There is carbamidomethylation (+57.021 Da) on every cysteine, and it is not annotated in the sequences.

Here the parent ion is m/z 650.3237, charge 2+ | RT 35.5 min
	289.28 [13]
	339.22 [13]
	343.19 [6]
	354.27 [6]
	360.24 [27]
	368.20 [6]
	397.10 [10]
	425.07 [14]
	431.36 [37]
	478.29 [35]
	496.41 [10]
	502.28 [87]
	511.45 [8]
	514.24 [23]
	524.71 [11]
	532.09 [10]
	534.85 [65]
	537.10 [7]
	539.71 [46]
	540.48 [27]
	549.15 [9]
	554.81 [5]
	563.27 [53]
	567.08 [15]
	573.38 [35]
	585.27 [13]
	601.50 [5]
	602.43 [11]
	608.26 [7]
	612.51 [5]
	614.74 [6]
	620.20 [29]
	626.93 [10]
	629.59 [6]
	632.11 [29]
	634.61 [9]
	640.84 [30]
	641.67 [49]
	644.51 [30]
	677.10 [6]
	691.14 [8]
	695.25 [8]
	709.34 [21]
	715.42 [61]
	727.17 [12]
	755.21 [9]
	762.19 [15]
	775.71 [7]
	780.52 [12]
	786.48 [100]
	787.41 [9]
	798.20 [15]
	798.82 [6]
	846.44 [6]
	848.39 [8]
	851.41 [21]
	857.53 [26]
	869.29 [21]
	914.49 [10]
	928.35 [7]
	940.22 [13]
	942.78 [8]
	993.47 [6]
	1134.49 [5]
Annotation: 786.48 is y10, 502.28 is y6, 534.85 is y14++, 715.42 is y9, 563.27 is y15++, 641.67 is prec-H2O++, 431.36 is y5, 573.38 is y7, 644.51 is y8, 360.24 is y4, 857.53 is y11, 514.24 is b7, 709.34 is b10-H2O, 851.41 is b12-H2O, 289.28 is y3, 585.27 is b8, 914.49 is y12, 787.41 is y10 isotope, 368.20 is b5-H2O, 993.47 is b14-H2O, 343.19 is y4-NH3
Hits:
* SSGPGGAAAAAAAAGGR: 0.99
Mods: none; Calculated monoisotopic mass: 1298.6327 Da; Matched intensity: 57%; Bond coverage: 12 of 16; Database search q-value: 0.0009; From protein: Major ampullate spidroin 2A variant 3 (MaSp2A3, A0A8X6QY56); Organism: Nephila pilipes

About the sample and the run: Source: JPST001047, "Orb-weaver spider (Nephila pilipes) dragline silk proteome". Species: Nephila pilipes. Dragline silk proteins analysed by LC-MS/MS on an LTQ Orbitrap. Sample conditions: material: dragline silk. Cleaved with trypsin. Instrument of acquisition: LTQ Orbitrap. The fragment scans are low resolution (about ±0.5 m/z).